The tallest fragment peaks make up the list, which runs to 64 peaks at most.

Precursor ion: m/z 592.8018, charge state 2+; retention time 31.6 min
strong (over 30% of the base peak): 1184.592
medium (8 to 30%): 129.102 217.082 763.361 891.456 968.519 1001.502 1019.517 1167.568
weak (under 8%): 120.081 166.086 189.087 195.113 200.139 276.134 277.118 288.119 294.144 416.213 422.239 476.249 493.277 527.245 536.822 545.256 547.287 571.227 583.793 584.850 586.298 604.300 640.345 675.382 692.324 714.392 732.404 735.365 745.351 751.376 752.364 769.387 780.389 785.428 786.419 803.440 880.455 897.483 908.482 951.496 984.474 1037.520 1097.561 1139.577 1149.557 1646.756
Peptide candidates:
1. SEAKEFAKQF (very strong, 99%)
PTMs: none
Calculated mass: 1183.5873 Da
Precursor mass error: +1.4 ppm
Share of listed intensity explained: 80%
Bond coverage: 9 of 9
From protein: GRB10-interacting GYF protein 2 (GIGYF2, Q6Y7W6)
Species: Homo sapiens
Annotation: 1184.592 [precursor], 1019.517 [b9], 968.519 [y8], 891.456 [b8], 1001.502 [b9-H2O], 763.361 [b7], 217.082 [b2], 276.134 [y2-H2O], 277.118 [y2-NH3], 897.483 [y7], 769.387 [y6], 294.144 [y2], 692.324 [b6], 545.256 [b5], 189.087 [a2], 200.139 [internal AK], 476.249 [y4-NH3], 640.345 [y5], 422.239 [y3], 493.277 [y4], 288.119 [b3], 527.245 [b5-H2O], 583.793 [precursor-H2O++], 1097.561 [y9], 416.213 [b4], 951.496 [y8-NH3], 166.086 [y1], 752.364 [y6-NH3], 751.376 [y6-H2O], 120.081 [imm F], 745.351 [b7-H2O], 880.455 [y7-NH3], 735.365 [a7]

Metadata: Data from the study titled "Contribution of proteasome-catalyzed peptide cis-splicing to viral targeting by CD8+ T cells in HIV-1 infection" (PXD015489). organism=Homo sapiens. Digestion protocol: none (no protease). The mass spectrometer used for acquisition was Orbitrap Fusion Lumos.